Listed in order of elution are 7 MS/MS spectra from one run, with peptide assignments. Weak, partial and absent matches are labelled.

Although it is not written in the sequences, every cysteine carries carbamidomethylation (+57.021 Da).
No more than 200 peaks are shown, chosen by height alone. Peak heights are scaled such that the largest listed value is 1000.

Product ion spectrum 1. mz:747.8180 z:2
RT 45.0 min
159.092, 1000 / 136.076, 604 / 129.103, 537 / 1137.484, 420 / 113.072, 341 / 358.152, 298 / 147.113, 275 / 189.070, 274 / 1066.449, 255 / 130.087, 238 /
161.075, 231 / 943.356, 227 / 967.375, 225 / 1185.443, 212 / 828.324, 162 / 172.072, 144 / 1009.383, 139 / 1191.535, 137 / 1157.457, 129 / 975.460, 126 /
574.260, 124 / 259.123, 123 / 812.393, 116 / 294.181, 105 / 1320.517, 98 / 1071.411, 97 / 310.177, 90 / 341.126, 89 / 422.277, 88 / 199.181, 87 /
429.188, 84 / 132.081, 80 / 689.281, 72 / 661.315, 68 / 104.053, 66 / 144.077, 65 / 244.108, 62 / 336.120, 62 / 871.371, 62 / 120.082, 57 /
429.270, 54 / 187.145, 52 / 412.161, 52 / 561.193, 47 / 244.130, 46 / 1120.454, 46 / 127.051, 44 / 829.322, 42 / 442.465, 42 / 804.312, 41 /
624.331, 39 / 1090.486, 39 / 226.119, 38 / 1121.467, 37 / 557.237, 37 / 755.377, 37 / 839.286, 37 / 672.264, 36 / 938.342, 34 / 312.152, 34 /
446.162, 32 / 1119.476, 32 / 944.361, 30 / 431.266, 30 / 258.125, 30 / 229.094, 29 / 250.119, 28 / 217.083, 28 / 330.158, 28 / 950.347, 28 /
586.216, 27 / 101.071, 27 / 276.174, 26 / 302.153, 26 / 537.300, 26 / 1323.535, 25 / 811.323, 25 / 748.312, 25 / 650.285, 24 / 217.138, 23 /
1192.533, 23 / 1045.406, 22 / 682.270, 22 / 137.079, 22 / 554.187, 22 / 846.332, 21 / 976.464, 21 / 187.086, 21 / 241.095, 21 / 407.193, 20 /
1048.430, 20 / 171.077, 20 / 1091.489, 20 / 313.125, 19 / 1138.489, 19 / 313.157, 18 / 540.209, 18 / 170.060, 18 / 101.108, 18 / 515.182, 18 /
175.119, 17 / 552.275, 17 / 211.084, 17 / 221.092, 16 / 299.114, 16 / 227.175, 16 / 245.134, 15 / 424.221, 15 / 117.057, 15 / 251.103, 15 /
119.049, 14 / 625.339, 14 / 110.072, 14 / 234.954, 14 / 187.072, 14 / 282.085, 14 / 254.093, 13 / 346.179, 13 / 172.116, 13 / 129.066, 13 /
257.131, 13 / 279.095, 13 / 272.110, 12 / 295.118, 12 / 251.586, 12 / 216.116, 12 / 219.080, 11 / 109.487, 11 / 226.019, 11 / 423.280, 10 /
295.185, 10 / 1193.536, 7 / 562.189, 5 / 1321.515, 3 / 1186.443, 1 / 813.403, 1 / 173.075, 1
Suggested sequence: NGWAVYDDQNYK + a sodium ion in place of a proton (+21.982 Da) (site open) (90%)
Measured neutral mass: 1493.621 Da
Assignments:
| m/z | ion |
|---|---|
| 159.092 | imm. W |
| 136.076 | imm. Y |
| 129.103 | y1-H2O |
| 1137.484 | y9 |
| 358.152 | b3 |
| 147.113 | y1 |
| 1066.449 | y8 |
| 130.087 | y1-NH3 |
| 943.356 | b8 |
| 967.375 | y7 |
| 1185.443 | b10 |
| 172.072 | b2 |
| 1157.457 | a10 |
| 1071.411 | b9 |
| 310.177 | y2 |
| 341.126 | b3-NH3 |
| 429.188 | b4 |
| 689.281 | y5 |
| 144.077 | a2 |
| 244.108 | int(GW) |
| 412.161 | b4-NH3 |
| 1120.454 | y9-NH3 |
| 804.312 | y6 |
| 1121.467 | y9-NH3 isotope |
| 672.264 | y5-NH3 |
| 1119.476 | y9-H2O |
| 944.361 | b8 isotope |
| 258.125 | int(WA) |
| 330.158 | a3 |
| 950.347 | y7-NH3 |
| 101.071 | imm. Q |
| 682.270 | y11-NH3++ |
| 137.079 | imm. Y isotope |
| 407.193 | y3-NH3 |
| 1048.430 | y8-H2O |
| 1138.489 | y9 isotope |
| 101.108 | imm. K |
| 552.275 | y4 |
| 424.221 | y3 |
| 251.103 | int(YD-CO) |
| 279.095 | int(YD) |
| 1186.443 | b10 isotope |
| 173.075 | b2 isotope |

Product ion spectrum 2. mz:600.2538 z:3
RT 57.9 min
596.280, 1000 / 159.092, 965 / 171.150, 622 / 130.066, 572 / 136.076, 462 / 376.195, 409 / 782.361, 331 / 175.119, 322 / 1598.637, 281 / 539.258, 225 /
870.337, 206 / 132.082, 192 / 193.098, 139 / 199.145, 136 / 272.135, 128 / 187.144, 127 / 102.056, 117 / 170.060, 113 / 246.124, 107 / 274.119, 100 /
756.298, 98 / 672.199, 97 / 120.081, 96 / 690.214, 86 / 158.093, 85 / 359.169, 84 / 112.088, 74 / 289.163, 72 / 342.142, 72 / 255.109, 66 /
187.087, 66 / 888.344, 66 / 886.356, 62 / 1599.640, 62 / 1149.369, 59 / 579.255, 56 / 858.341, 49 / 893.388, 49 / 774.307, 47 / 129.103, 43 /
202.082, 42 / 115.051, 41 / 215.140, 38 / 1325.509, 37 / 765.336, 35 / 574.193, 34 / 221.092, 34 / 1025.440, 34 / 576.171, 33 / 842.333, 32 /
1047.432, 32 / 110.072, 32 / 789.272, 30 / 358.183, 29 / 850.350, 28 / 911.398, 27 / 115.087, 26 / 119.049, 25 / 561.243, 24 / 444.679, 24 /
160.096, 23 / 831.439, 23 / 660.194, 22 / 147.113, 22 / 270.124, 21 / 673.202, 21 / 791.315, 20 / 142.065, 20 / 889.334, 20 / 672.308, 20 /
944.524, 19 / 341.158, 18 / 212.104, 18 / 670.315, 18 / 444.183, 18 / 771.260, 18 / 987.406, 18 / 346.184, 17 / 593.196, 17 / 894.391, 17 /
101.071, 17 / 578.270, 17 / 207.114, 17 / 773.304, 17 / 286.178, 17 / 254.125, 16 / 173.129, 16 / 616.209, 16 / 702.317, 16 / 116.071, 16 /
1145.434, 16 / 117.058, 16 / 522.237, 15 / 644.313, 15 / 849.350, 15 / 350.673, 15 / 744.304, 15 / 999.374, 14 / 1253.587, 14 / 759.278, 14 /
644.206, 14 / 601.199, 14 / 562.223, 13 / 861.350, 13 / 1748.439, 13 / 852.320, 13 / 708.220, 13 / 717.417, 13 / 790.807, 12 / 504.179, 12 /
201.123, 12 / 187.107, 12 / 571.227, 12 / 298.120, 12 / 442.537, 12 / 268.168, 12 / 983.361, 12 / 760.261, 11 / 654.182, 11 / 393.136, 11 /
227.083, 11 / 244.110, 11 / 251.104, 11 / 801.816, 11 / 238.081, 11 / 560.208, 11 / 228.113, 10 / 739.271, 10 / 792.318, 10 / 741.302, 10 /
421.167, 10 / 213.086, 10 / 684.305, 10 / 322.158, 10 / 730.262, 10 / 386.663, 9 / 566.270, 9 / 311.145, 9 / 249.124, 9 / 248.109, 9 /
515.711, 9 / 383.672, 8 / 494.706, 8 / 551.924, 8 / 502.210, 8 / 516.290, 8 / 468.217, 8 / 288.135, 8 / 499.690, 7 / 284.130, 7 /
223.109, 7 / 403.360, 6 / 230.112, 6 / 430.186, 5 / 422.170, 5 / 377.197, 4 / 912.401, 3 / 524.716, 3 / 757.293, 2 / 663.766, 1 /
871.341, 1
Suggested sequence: VVSWYDNEWGYSNR and an aluminium ion in place of three protons (+23.958 Da), position not fixed by the fragments (90%)
Measured neutral mass: 1797.740 Da
Assignments:
| m/z | ion |
|---|---|
| 596.280 | y5 |
| 159.092 | imm. W |
| 171.150 | a2 |
| 136.076 | imm. Y |
| 376.195 | y3 |
| 782.361 | y6 |
| 175.119 | y1 |
| 539.258 | y4 |
| 870.337 | b7-H2O |
| 193.098 | int(GY-CO) |
| 199.145 | b2 |
| 272.135 | y2-NH3 |
| 102.056 | imm. E |
| 246.124 | int(SW-CO) |
| 274.119 | int(SW) |
| 756.298 | b6-H2O |
| 158.093 | y1-NH3 |
| 359.169 | y3-NH3 |
| 112.088 | imm. R-NH3 |
| 289.163 | y2 |
| 888.344 | b7 |
| 579.255 | y5-NH3 |
| 893.388 | y7-H2O |
| 774.307 | b6 |
| 202.082 | int(SN) |
| 765.336 | y6-NH3 |
| 221.092 | int(GY) |
| 1025.440 | y8 |
| 576.171 | int(SWYD(al)) |
| 358.183 | y3-H2O |
| 850.350 | y13++ |
| 911.398 | y7 |
| 160.096 | imm. W isotope |
| 894.391 | y7-H2O isotope |
| 578.270 | y5-H2O |
| 286.178 | b3 |
| 522.237 | y4-NH3 |
| 999.374 | b8-H2O |
| 187.107 | int(VS) |
| 268.168 | b3-H2O |
| 244.110 | int(WG) |
| 251.104 | int(YS) |
| 223.109 | int(YS-CO) |
| 422.170 | int(GYSN) |
| 377.197 | y3 isotope |
| 912.401 | y7 isotope |
| 871.341 | b7-H2O isotope |

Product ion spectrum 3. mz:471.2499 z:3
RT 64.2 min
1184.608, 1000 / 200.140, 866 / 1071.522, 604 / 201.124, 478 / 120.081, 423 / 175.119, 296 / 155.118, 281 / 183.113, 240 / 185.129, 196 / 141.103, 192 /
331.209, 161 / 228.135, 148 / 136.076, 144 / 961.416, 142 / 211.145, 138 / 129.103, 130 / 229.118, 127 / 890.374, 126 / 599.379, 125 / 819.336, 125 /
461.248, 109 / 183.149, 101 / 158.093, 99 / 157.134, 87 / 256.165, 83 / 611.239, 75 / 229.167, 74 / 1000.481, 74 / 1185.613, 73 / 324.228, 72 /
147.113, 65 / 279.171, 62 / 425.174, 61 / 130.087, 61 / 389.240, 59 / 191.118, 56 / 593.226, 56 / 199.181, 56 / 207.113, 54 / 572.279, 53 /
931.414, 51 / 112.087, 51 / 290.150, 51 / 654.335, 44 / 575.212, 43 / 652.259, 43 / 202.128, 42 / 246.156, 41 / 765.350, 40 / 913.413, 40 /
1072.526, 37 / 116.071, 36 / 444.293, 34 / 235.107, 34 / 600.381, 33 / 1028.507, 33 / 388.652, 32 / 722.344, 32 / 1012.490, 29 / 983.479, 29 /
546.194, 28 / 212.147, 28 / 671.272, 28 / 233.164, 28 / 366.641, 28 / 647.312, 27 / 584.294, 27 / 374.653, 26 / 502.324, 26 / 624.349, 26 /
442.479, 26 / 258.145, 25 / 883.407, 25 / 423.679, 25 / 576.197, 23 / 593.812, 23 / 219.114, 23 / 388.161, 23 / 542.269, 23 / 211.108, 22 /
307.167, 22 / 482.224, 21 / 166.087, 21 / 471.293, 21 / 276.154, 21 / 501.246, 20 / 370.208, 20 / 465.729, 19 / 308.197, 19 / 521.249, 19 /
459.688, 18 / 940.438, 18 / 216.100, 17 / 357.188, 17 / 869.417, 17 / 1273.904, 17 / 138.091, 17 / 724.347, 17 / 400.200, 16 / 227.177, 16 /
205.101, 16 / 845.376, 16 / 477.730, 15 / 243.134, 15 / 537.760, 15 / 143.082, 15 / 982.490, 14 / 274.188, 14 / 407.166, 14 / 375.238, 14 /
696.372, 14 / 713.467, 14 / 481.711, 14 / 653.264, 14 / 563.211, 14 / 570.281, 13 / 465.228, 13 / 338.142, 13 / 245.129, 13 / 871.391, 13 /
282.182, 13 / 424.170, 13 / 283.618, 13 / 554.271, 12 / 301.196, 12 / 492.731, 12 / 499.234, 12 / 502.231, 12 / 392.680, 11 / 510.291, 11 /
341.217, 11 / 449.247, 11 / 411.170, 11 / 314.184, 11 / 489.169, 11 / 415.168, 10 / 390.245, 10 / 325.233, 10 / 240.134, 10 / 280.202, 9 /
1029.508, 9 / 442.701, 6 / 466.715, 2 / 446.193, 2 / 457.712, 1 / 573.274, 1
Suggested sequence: NIIAAFIGESQAR plus a sodium ion in place of a proton (+21.982 Da), site not determined (90%)
Measured neutral mass: 1410.728 Da
Assignments:
| m/z | ion |
|---|---|
| 1184.608 | y11 |
| 200.140 | a2 |
| 1071.522 | y10 |
| 120.081 | imm. F |
| 175.119 | y1 |
| 185.129 | int(IA) |
| 228.135 | b2 |
| 461.248 | y4 |
| 158.093 | y1-NH3 |
| 157.134 | int(IA-CO) |
| 256.165 | int(IAA) |
| 1000.481 | y9 |
| 1185.613 | y11 isotope |
| 191.118 | int(AF-CO) |
| 199.181 | int(II-CO) |
| 112.087 | imm. R-NH3 |
| 290.150 | int(AAF) |
| 246.156 | y2 |
| 765.350 | y7-NH3 |
| 1072.526 | y10 isotope |
| 584.294 | y11-NH3++ |
| 219.114 | int(AF) |
| 211.108 | b2-NH3 |
| 216.100 | int(SQ) |
| 357.188 | y3-NH3 |
| 227.177 | int(II) |
| 143.082 | int(AA) |
| 465.228 | y8++ |
| 341.217 | b3 |

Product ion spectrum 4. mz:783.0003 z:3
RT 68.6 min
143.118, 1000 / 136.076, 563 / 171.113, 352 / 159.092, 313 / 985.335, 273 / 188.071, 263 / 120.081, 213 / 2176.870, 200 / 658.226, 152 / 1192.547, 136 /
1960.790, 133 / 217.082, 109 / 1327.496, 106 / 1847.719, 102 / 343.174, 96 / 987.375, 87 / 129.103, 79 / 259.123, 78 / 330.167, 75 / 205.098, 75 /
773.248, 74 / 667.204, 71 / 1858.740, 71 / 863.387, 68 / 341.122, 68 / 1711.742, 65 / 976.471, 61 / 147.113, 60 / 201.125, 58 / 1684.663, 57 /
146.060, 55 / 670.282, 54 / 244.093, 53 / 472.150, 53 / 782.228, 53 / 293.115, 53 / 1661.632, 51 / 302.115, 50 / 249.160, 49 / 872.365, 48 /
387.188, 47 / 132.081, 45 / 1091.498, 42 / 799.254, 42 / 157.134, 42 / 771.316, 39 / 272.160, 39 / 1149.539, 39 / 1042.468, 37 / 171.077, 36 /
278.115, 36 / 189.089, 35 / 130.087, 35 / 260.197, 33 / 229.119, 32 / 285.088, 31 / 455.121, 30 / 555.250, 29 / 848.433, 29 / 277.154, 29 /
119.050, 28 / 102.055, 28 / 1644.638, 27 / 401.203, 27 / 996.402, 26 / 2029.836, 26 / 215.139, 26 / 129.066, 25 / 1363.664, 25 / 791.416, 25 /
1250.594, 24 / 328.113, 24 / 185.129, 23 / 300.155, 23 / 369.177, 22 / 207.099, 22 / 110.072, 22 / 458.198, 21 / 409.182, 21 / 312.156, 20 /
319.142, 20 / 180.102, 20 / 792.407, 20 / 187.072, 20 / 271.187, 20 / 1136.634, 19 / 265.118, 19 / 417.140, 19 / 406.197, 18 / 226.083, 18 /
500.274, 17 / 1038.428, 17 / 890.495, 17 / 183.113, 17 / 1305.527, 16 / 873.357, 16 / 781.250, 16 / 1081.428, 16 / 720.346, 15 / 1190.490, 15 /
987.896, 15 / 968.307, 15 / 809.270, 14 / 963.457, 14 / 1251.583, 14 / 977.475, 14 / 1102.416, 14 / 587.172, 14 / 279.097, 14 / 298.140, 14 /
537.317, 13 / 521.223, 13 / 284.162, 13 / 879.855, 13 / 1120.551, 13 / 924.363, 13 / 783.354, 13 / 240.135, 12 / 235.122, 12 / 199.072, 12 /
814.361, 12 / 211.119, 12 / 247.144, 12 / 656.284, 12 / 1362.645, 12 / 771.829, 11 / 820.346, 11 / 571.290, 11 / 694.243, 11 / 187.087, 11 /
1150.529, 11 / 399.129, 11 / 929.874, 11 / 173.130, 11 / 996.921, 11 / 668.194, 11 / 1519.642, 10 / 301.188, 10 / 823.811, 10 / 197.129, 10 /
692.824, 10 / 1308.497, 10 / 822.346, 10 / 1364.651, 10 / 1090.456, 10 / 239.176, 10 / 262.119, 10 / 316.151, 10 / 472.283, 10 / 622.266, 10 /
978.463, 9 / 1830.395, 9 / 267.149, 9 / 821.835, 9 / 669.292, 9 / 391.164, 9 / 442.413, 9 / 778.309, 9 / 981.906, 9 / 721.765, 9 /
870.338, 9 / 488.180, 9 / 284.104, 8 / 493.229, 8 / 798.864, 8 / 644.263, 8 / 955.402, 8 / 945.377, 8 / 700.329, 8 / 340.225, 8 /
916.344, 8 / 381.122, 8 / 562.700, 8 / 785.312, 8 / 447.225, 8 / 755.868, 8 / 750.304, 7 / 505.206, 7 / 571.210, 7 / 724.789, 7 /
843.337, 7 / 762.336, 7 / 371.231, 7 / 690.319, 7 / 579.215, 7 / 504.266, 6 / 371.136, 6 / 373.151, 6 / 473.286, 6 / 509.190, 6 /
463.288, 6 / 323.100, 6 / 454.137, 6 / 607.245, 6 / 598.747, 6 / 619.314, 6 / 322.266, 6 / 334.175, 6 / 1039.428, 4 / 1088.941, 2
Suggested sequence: AVTDLYEIDARDPDDMADNW and a sodium ion in place of a proton (+21.982 Da), position not fixed by the fragments (90%)
Measured neutral mass: 2345.979 Da
Assignments:
| m/z | ion |
|---|---|
| 143.118 | a2 |
| 136.076 | imm. Y |
| 171.113 | b2 |
| 159.092 | imm. W |
| 985.335 | y8 |
| 2176.870 | y18 |
| 658.226 | y5 |
| 1960.790 | y16 |
| 217.082 | int(TD) |
| 1327.496 | y11 |
| 1847.719 | y15 |
| 343.174 | int(DAR) |
| 330.167 | int(TDL) |
| 205.098 | y1 |
| 773.248 | y6 |
| 667.204 | int(PDDMAD(na)) |
| 201.125 | int(VT) |
| 1684.663 | y14 |
| 293.115 | int(YE) |
| 302.115 | y2-NH3 |
| 249.160 | int(LY-CO) |
| 387.188 | b4 |
| 272.160 | b3 |
| 189.089 | int(TD-CO) |
| 229.119 | int(DL) |
| 455.121 | int(DMAD(na)) |
| 277.154 | int(LY) |
| 102.055 | imm. E |
| 328.113 | int(DPD) |
| 300.155 | int(IDA) |
| 369.177 | b4-H2O |
| 458.198 | int(DARD) |
| 312.156 | int(TDL-H2O) |
| 319.142 | y2 |
| 187.072 | int(DA) |
| 265.118 | int(YE-CO) |
| 406.197 | int(LYE) |
| 500.274 | b5 |
| 1038.428 | y17++ |
| 183.113 | int(VT-H2O) |
| 968.307 | y8-NH3 |
| 298.140 | int(VTD-H2O) |
| 521.223 | int(DLYE) |
| 924.363 | y15++ |
| 199.072 | int(TD-H2O) |
| 1362.645 | b12 |
| 187.087 | y1-H2O |
| 173.130 | int(VT-CO) |
| 316.151 | int(VTD) |
| 778.309 | y13++ |
| 721.765 | y12++ |
| 493.229 | int(TDLY) |
| 454.137 | int(MAD(na)N) |
| 1088.941 | y18++ |

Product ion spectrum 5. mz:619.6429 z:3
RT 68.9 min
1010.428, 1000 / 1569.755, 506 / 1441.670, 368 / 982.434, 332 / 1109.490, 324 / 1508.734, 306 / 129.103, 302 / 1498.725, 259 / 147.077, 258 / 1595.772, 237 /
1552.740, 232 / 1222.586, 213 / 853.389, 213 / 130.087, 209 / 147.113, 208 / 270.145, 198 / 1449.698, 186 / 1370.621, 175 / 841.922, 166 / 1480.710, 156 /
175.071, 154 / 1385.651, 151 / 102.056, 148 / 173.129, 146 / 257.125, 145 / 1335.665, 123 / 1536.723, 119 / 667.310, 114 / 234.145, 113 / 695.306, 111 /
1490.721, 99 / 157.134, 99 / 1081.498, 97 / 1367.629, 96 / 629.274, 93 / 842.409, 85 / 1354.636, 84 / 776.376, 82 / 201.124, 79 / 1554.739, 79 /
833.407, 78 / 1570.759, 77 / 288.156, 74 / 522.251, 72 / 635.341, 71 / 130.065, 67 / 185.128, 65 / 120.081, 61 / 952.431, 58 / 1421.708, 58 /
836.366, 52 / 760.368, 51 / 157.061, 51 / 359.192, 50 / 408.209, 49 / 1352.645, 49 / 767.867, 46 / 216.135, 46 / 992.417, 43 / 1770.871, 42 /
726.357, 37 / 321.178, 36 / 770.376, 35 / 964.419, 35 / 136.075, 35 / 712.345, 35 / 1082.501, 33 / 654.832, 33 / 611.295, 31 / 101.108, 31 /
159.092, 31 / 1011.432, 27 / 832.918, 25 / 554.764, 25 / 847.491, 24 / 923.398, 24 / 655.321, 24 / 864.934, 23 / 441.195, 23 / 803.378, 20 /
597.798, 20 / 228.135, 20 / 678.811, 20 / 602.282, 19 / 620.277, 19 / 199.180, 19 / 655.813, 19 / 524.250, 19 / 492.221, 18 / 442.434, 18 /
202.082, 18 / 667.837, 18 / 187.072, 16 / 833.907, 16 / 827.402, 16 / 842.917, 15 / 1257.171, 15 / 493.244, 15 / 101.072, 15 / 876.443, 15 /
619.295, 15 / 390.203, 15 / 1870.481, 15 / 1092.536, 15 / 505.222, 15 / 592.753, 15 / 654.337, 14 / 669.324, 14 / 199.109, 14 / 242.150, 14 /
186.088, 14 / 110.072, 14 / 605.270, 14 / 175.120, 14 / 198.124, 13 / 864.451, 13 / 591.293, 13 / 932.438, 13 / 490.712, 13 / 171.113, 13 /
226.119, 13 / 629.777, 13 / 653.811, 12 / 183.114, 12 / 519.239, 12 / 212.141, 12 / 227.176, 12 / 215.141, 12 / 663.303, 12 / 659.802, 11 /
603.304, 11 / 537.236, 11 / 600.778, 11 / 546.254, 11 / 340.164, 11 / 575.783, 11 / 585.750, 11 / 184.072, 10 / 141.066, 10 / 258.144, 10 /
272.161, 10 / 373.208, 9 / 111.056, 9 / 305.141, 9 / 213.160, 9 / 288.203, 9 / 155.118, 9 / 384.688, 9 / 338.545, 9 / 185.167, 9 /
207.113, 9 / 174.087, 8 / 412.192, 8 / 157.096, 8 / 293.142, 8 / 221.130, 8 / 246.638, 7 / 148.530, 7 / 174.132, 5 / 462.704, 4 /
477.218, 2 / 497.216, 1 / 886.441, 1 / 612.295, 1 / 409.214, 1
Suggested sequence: SSLAIGQWEVILNSSSK and a calcium ion in place of two protons (+37.947 Da), position not fixed by the fragments (90%)
Measured neutral mass: 1855.907 Da
Assignments:
| m/z | ion |
|---|---|
| 1010.428 | b9 |
| 1569.755 | y14 |
| 982.434 | a9 |
| 1109.490 | b10 |
| 129.103 | y1-H2O |
| 1498.725 | y13 |
| 147.077 | a2 |
| 1552.740 | y14-NH3 |
| 1222.586 | b11 |
| 130.087 | y1-NH3 |
| 147.113 | y1 |
| 270.145 | b3-H2O |
| 1449.698 | b13 |
| 841.922 | y15++ |
| 1480.710 | y13-H2O |
| 175.071 | b2 |
| 1385.651 | y12 |
| 173.129 | int(SL-CO) |
| 1335.665 | b12 |
| 1536.723 | b14 |
| 234.145 | y2 |
| 157.134 | int(LA-CO) |
| 1081.498 | a10 |
| 1367.629 | y12-H2O |
| 776.376 | y14-H2O++ |
| 201.124 | int(SL) |
| 833.407 | y15-NH3++ |
| 1570.759 | y14 isotope |
| 288.156 | b3 |
| 522.251 | y5 |
| 635.341 | y6 |
| 185.128 | int(LA) |
| 1421.708 | a13 |
| 157.061 | b2-H2O |
| 359.192 | b4 |
| 408.209 | y4 |
| 216.135 | y2-H2O |
| 992.417 | b9-H2O |
| 321.178 | y3 |
| 1082.501 | a10 isotope |
| 101.108 | imm. K |
| 159.092 | imm. W |
| 1011.432 | b9 isotope |
| 832.918 | y15-H2O++ |
| 847.491 | y8 |
| 228.135 | int(LN) |
| 199.180 | int(IL-CO) |
| 655.813 | y11-H2O++ |
| 202.082 | int(NS) |
| 833.907 | y15-NH3++ isotope |
| 101.072 | imm. Q |
| 876.443 | y16-H2O++ |
| 390.203 | y4-H2O |
| 505.222 | y5-NH3 |
| 242.150 | int(AIG) |
| 186.088 | int(GQ) |
| 171.113 | int(IG) |
| 183.114 | int(SL-H2O) |
| 227.176 | int(IL) |
| 600.778 | y10++ |
| 184.072 | int(NS-H2O) |
| 272.161 | int(SLA) |
| 213.160 | int(VI) |
| 185.167 | int(VI-CO) |
| 174.087 | int(NS-CO) |
| 174.132 | int(SL-CO) isotope |
| 409.214 | y4 isotope |

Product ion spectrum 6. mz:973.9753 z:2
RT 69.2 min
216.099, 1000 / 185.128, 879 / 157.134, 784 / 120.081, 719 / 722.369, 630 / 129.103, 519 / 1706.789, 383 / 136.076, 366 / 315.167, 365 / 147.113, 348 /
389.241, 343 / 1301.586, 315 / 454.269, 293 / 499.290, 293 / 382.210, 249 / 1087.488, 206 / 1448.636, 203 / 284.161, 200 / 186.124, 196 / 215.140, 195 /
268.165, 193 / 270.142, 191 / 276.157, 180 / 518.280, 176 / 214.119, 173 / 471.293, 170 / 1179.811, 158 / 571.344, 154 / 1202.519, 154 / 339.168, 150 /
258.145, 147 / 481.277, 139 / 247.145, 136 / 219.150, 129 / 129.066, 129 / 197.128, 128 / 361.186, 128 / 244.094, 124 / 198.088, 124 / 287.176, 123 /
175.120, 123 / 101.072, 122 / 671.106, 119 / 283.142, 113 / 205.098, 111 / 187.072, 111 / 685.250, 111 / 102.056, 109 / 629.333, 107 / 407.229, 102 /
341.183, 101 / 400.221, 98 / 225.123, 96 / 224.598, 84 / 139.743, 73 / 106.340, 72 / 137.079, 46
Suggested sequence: ALTNVFVN(deam)SYDGFELEK (99%)
Calculated monoisotopic mass: 1945.9309 Da | Backbone bonds with an ion: 11 of 16 | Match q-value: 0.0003 | Measured neutral mass: 1945.936 Da
Assignments:
| m/z | ion |
|---|---|
| 216.099 | int(TN) |
| 185.128 | b2 |
| 157.134 | a2 |
| 120.081 | imm. F |
| 722.369 | y6 |
| 129.103 | y1-H2O |
| 136.076 | imm. Y |
| 315.167 | int(TNV) |
| 147.113 | y1 |
| 389.241 | y3 |
| 1301.586 | y11 |
| 499.290 | b5 |
| 382.210 | b4-H2O |
| 1087.488 | y9 |
| 1448.636 | y12 |
| 186.124 | int(NV-CO) |
| 215.140 | int(LT) |
| 268.165 | b3-H2O |
| 276.157 | y2 |
| 518.280 | y4 |
| 214.119 | int(NV) |
| 471.293 | a5 |
| 1202.519 | y10 |
| 258.145 | y2-H2O |
| 481.277 | b5-H2O |
| 247.145 | int(VF) |
| 219.150 | int(VF-CO) |
| 197.128 | int(LT-H2O) |
| 361.186 | int(NVF) |
| 198.088 | int(TN-H2O) |
| 205.098 | int(GF) |
| 102.056 | imm. E |
| 629.333 | b6-NH3 |
| 400.221 | b4 |
| 137.079 | imm. Y isotope |

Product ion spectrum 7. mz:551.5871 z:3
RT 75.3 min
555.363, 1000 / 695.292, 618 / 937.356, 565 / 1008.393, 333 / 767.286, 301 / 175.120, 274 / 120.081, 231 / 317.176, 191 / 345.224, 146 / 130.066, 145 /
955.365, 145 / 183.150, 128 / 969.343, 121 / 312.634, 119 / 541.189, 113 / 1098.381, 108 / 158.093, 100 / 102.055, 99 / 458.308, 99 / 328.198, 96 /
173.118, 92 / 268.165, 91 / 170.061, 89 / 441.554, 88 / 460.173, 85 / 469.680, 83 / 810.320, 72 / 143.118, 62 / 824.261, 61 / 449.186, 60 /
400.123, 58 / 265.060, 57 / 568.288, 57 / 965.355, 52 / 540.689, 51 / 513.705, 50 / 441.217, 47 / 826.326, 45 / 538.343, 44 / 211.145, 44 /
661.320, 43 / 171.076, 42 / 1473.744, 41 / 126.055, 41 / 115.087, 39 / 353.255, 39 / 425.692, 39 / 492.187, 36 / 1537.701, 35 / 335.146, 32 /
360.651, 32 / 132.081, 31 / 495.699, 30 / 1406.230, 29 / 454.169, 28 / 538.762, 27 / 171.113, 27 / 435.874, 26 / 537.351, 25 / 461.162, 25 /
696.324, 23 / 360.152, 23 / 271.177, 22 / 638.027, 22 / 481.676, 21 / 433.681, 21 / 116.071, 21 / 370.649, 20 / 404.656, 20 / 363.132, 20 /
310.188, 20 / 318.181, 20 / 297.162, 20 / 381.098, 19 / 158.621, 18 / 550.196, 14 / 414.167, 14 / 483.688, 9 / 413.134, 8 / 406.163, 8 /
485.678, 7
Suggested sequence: ESDWGWAIDPIGLR, carrying a calcium ion in place of two protons (+37.947 Da) at an undetermined site (40%)
Measured neutral mass: 1651.739 Da
Assignments:
| m/z | ion |
|---|---|
| 555.363 | y5 |
| 175.120 | y1 |
| 345.224 | y3 |
| 1098.381 | b9 |
| 158.093 | y1-NH3 |
| 102.055 | a1 |
| 458.308 | y4 |
| 328.198 | y3-NH3 |
| 173.118 | y3++ |
| 268.165 | int(PIG) |
| 568.288 | y10++ |
| 441.217 | y11+++ |
| 538.343 | y5-NH3 |
| 661.320 | y11++ |
| 271.177 | y2-NH3 |

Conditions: Peptides were produced with trypsin as the protease. Run on Q Exactive.